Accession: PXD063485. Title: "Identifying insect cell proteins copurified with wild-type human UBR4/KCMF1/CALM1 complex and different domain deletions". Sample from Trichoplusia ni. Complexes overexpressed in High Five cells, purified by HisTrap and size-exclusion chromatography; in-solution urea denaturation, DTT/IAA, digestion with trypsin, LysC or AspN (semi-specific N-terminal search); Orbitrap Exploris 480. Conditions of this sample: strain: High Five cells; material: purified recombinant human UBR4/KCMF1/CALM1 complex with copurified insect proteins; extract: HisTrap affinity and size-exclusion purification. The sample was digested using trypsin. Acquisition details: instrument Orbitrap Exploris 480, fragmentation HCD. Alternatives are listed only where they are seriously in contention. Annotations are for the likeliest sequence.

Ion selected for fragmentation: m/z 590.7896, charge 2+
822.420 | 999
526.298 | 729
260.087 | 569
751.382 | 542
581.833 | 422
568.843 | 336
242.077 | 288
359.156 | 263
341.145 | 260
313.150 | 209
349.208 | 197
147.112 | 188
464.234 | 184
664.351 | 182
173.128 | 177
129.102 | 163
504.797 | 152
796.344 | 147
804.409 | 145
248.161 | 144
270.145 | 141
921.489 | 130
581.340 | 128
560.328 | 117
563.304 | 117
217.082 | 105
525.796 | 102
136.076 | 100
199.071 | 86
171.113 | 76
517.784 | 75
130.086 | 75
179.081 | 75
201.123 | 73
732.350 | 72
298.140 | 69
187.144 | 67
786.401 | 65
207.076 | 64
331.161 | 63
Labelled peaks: 129.102 is y1-H2O, 130.086 is y1-NH3, 147.112 is y1, 171.113 is VA internal, 173.128 is TV-CO internal, 199.071 is DT-H2O internal, 201.123 is TV internal, 217.082 is DT internal, 242.077 is b2-H2O, 248.161 is y2, 260.087 is b2, 331.161 is a3, 341.145 is b3-H2O, 349.208 is y3, 359.156 is b3, 464.234 is y4, 563.304 is y5, 664.351 is y6, 751.382 is y7, 804.409 is y8-H2O, 822.420 is y8, 921.489 is y9
Peptide call: (carb)-DTVASTVDTTK
Estimated probability: 0.85
Calculated monoisotopic mass: 1179.5619 Da | Share of listed intensity explained: 62% | Backbone bonds with an ion: 9 of 10 | Protein's organism: Trichoplusia ni | Measured neutral mass: 1179.565 Da | Order taken from the database: D1-T2